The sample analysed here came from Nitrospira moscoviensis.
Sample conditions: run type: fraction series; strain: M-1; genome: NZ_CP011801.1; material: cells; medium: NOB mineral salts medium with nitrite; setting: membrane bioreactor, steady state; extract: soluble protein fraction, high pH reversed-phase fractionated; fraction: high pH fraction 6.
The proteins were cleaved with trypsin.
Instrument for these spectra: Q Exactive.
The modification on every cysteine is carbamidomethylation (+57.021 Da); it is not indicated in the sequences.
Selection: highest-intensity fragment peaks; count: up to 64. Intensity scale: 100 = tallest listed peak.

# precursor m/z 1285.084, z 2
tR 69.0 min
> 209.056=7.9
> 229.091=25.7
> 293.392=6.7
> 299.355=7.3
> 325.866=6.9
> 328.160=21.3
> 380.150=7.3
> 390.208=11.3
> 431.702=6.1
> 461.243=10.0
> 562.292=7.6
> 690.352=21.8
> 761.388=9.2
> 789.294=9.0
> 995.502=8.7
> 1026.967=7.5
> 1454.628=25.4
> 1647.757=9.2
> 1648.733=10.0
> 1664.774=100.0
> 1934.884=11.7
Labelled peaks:
* 1664.774 = y17
* 229.091 = b2
* 1454.628 = y15
* 690.352 = y7
* 328.160 = b3
* 1934.884 = y21
* 390.208 = y3
* 461.243 = y4
* 1647.757 = y17-NH3
* 761.388 = y8
* 789.294 = b8-NH3
* 995.502 = y10
* 562.292 = y5
Putative IDs:
1. NNVCFGGGVPIGGACNSFAAGTATNR (prob. 0.90)
PTMs: only the fixed ones; Cleavages seen: 11 of 25; Precursor neutral mass: 2568.153 Da; Stretches of unproven order: C4-F5, G6-V9, P10-I11, G12-N16, S17-F18, A20-G21, T24-R26